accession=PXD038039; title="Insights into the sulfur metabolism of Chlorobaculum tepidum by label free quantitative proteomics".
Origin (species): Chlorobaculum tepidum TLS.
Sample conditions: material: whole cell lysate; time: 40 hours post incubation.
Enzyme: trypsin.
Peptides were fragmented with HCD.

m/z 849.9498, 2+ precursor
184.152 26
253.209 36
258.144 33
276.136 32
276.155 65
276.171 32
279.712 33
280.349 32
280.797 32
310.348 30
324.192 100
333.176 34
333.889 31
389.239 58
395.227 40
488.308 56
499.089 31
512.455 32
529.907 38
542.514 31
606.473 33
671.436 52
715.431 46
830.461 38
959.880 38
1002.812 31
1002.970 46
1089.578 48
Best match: [-17.0265]-QIVANTGTTDGAVVLEK
Posterior probability: 99%
Formula: C73H123N19O27; Error: +0.9 ppm; Backbone bonds with an ion: 8 of 16; Protein match: Chaperonin GroEL (groEL, Q8KF02); Location: 453-469; Taxon: Chlorobaculum tepidum; Precursor neutral mass: 1697.885 Da
Peak identities: 276.155 y2 +EK, 389.239 y3 +L, 488.308 y4 +V, 715.431 y7 +GAV, 830.461 y8 +D, 1089.578 y11 +GTT, 324.192 b3 +[-17.0265]-QIV, 395.227 b4 +A, 258.144 y2-H2O